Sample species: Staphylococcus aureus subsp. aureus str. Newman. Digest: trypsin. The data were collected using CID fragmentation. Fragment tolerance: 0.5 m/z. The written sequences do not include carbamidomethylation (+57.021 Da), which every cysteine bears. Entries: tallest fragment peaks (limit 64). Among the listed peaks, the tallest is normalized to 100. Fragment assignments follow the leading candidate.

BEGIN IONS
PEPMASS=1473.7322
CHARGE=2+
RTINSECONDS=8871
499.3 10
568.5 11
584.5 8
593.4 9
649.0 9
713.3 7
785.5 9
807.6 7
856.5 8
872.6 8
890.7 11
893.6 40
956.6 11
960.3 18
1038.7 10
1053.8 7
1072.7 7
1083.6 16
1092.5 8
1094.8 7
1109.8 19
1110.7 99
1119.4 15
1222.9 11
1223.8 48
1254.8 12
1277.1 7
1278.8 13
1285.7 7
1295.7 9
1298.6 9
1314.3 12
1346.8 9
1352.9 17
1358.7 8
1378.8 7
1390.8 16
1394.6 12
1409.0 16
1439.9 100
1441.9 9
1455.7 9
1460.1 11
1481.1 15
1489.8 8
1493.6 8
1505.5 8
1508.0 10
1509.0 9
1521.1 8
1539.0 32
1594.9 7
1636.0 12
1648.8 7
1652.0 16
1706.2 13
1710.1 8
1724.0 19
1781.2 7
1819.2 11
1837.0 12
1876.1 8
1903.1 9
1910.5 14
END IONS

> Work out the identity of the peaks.
584.5 = y5, 893.6 = y8 +PVI, 1053.8 = y9 +C, 1110.7 = y10 +G, 1223.8 = y11 +I, 1352.9 = y12 +E, 1439.9 = y13 +S, 1539.0 = y14 +V, 1652.0 = y15 +I, 1781.2 = y16 +E, 890.7 = b7, 1295.7 = b10 +FEE, 1508.0 = b12 +IV, 1594.9 = b13 +S, 1724.0 = b14 +E, 1837.0 = b15 +I, 1521.1 = y14-H2O, 872.6 = b7-H2O, 1278.8 = b10-NH3, 1390.8 = b11-H2O, 1489.8 = b12-H2O, 1876.1 = b16-H2O, 1509.0 = b12+i

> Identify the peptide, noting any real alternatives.
IQEELNYFEEIVSEIGCPVIDVSQK(+8.01)
Probability correct: 0.99